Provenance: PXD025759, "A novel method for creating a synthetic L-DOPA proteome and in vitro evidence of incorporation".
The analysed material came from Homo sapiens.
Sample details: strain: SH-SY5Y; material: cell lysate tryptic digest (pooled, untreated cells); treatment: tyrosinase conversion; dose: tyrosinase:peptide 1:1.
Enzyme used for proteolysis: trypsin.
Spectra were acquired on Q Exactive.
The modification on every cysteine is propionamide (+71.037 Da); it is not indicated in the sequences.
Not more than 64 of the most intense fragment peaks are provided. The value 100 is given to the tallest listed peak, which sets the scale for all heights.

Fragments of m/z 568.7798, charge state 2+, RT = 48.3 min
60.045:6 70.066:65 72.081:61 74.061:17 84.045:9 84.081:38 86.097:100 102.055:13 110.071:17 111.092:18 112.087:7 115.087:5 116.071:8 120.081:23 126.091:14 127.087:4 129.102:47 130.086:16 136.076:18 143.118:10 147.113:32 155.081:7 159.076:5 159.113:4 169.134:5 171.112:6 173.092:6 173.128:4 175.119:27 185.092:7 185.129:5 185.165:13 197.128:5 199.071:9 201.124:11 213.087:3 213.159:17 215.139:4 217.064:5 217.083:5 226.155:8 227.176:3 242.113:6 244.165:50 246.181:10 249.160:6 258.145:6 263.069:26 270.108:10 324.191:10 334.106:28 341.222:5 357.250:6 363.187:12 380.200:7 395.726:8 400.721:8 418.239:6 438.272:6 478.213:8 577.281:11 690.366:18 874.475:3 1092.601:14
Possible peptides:
  M[Oxidation]DAIIVDSEK (99%)
Mods: oxidation on M1 | Elemental formula: C47H81N11O19S | Mass error: +1.7 ppm | Bonds covered: 7 of 9 | Organism: Homo sapiens | Observed mass: 1135.545 Da | Peptide ends: one end was not made by the enzyme | Residues whose order the peaks leave open: M1-D2, S8-E9
Peak identities: 147.113 y1; 363.187 y3; 478.213 y4; 577.281 y5; 690.366 y6; 263.069 b2; 334.106 b3; 129.102 y1-H2O; 130.086 y1-NH3; 258.145 y2-H2O; 199.071 b2-CH4SO; 270.108 b3-CH4SO; 60.045 immonium S; 72.081 immonium V; 84.045 immonium E-H2O; 84.081 immonium K-NH3; 86.097 immonium L/I; 102.055 immonium E